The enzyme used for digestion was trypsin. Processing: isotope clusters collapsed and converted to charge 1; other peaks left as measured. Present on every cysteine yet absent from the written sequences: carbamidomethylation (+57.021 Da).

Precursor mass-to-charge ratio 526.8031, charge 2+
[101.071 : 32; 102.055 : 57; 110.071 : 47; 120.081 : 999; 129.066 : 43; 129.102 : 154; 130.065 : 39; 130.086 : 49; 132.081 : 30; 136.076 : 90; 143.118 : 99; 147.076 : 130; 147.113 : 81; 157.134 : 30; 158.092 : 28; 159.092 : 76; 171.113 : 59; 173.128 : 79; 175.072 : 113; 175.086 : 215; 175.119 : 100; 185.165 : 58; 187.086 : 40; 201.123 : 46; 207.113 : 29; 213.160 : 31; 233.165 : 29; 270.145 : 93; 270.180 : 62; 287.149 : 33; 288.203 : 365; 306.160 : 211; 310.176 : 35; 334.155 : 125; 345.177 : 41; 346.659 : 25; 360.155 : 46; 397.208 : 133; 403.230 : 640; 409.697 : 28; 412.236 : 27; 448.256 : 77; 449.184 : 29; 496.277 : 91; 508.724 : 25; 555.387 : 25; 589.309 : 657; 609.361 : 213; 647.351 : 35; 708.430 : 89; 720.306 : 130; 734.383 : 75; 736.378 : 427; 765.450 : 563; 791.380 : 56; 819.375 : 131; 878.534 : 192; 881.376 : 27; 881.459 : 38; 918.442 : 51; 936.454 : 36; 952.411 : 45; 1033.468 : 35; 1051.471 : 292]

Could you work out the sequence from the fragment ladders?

The 2+ precursor at m/z 526.8031 corresponds to a neutral mass of 1051.592 Da.

y series (read from the C-terminus; start 19.018, water plus a proton):
y1 147.113: +128.095 = K
y2 310.176: +163.063 = Y
y3 397.208: +87.032 = S
y4 496.277: +99.069 = V
y5 609.361: +113.084 = L/I
y6 708.430: +99.069 = V
y7 765.450: +57.020 = G
y8 878.534: +113.084 = L/I
Between the last y ion and the whole peptide (MH+): 174.06 = perhaps S + S

Reading the b ions from the N-terminus, with a proton (1.007) as the start:
b2 175.072: +174.065 = perhaps S + S
b4 345.177: +170.105 = a gap consistent with A + V, or G + L/I

These steps get as far as <gap 174.065>LGVLVSYK, leaving the gaps open. Any L could be I.

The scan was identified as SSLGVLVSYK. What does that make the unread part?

SS weighs 174.064, for the gap of 174.065.
Calculated mass 1051.591 Da; observed 1051.592 Da.

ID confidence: 99%
Identified fragments:
m/z 147.113: y1+
m/z 310.176: y2+
m/z 397.208: y3+
m/z 496.277: y4+
m/z 609.361: y5+
m/z 708.430: y6+
m/z 765.450: y7+
m/z 878.534: y8+
m/z 175.072: b2+
m/z 345.177: b4+
m/z 129.102: y1-H2O+
m/z 130.086: y1-NH3+
m/z 270.145: b3-H2O+
m/z 147.076: a2+
m/z 270.180: int LGV
m/z 136.076: imm Y